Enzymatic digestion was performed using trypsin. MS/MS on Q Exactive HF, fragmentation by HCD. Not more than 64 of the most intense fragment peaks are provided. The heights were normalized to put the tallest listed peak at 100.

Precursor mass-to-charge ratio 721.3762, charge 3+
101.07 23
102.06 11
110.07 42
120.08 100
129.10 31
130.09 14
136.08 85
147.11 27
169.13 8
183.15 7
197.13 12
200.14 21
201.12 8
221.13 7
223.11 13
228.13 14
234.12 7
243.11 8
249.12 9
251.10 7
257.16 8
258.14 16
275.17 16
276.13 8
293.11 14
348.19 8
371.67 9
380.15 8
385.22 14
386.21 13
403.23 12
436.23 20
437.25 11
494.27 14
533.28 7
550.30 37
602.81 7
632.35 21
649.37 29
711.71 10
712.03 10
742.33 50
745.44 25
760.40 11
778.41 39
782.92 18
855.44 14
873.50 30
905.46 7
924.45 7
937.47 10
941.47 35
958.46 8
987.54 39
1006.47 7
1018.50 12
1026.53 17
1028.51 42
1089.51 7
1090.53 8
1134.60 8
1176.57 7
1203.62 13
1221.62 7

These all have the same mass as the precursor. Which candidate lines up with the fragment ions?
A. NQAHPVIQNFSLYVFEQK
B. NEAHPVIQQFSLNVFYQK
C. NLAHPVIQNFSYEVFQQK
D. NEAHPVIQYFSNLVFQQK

C, that is, NLAHPVIQNFSYEVFQQK.

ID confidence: 99%
Annotated peaks:
* 147.11 = y1
* 275.17 = y2
* 403.23 = y3
* 550.30 = y4
* 649.37 = y5
* 778.41 = y6
* 941.47 = y7
* 1028.51 = y8
* 228.13 = b2
* 436.23 = b4
* 533.28 = b5
* 632.35 = b6
* 745.44 = b7
* 873.50 = b8
* 437.25 = b8^2+
* 987.54 = b9
* 494.27 = b9^2+
* 1134.60 = b10
* 129.10 = y1-H2O
* 130.09 = y1-NH3
* 257.16 = y2-H2O
* 258.14 = y2-NH3
* 385.22 = y3-H2O
* 386.21 = y3-NH3
* 760.40 = y6-H2O
* 924.45 = y7-NH3
* 855.44 = y14-NH3^2+
* 1203.62 = b11-H2O
* 602.81 = b11-NH3^2+
* 200.14 = a2
* 169.13 = internal PV-CO
* 197.13 = internal PV
* 223.11 = internal SY-CO
* 243.11 = internal QN
* 251.10 = internal SY
* 276.13 = internal FQ
* 293.11 = internal YE
* 380.15 = internal SYE
* 101.07 = imm(Q)
* 102.06 = imm(E)
* 110.07 = imm(H)
* 120.08 = imm(F)
* 136.08 = imm(Y)